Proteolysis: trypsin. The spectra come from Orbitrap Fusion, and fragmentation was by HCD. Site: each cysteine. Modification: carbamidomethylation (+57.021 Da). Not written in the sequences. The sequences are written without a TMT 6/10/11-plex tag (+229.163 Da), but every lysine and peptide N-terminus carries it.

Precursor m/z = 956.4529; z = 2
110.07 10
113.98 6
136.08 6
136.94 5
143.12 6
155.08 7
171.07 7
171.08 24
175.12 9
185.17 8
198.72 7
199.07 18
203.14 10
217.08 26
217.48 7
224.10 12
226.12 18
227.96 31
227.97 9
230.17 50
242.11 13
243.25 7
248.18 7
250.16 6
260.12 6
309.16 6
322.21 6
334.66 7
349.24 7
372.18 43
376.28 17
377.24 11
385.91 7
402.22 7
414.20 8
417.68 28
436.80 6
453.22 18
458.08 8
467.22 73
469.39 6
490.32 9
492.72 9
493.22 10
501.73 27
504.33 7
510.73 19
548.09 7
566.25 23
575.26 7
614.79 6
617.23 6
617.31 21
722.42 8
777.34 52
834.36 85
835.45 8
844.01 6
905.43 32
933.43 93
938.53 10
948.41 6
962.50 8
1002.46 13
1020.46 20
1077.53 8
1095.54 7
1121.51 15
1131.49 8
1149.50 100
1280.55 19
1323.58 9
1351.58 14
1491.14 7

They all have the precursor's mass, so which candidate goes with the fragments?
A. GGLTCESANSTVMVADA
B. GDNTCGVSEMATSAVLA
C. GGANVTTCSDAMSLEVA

Pick B, GDNTCGVSEMATSAVLA.

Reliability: confident
Peak identities: b9 1149.50, b7 933.43, b6 834.36, b5 777.34, whole tag 230.17, a7 905.43, b4 617.31, b8 1020.46, b10 1280.55, a9 1121.51, b11 1351.58, internal ATS-H2O 242.11, b8-H2O 1002.46, y2 203.14, a11 1323.58, b9-H2O 1131.49, b2 402.22, internal ATS 260.12